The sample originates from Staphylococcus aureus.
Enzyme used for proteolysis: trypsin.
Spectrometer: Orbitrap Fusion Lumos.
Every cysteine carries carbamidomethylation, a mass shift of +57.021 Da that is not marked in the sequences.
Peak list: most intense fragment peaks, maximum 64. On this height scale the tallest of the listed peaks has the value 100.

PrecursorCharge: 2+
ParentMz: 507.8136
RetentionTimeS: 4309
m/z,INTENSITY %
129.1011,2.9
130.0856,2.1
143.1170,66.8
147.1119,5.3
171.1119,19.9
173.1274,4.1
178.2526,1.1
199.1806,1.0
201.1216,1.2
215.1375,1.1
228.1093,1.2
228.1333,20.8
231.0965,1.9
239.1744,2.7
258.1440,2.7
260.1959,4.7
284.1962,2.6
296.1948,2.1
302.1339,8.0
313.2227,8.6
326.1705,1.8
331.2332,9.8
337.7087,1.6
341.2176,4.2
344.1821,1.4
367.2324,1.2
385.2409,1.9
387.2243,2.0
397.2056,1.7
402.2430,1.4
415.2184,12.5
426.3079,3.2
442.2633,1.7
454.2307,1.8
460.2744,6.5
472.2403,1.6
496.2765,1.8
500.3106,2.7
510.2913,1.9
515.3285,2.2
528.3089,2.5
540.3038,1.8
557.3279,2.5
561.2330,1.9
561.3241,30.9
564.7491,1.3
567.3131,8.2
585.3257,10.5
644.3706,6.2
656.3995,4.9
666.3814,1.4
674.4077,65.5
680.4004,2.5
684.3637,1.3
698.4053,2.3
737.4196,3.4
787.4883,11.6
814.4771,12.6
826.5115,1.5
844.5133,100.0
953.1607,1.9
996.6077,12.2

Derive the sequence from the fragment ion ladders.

The neutral mass calculated from the precursor m/z 507.8136 and charge 2+ is 1013.613 Da.

Start at 19.018 (water plus a proton) and follow the y series from the C-terminus:
y1 147.1119: +128.0941 = K
y2 260.1959: +113.0840 = L/I
y3 331.2332: +71.0373 = A
y4 460.2744: +129.0412 = E
y5 561.3241: +101.0497 = T
y6 674.4077: +113.0836 = L/I
y7 787.4883: +113.0806 = L/I
y8 844.5133: +57.0250 = G
Last y ion to whole peptide (MH+): 170.11 = a gap that could be A + V, or G + L/I

We read the b series from the N-terminus, starting from a proton (1.007):
b2 171.1119: +170.1046 = a gap that could be A + V, or G + L/I
b3 228.1333: +57.0214 = G
b4 341.2176: +113.0843 = L/I

The steps fix [gap 170.1046]GLLTEALK, where a mass stands for residues that they leave open. Read L as L or I.

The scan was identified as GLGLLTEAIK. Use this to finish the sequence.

Gap 170.1046 -> GL (170.106)
Total: 1013.612 Da calculated, 1013.613 Da from the precursor.

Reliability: confident
Annotation:
129.1011  y1-H2O
130.0856  y1-NH3
143.1170  a2
147.1119  y1
171.1119  b2
215.1375  int LT
228.1333  b3
231.0965  int TE
260.1959  y2
284.1962  int LGL
302.1339  int TEA
313.2227  y3-H2O
326.1705  int LTE-H2O
331.2332  y3
337.7087  y6^2
341.2176  b4
344.1821  int LTE
385.2409  y7-H2O^2
415.2184  int LTEA
442.2633  y4-H2O
460.2744  y4
561.3241  y5
656.3995  y6-H2O
666.3814  b7-H2O
674.4077  y6
737.4196  b8-H2O
787.4883  y7
826.5115  y8-H2O
844.5133  y8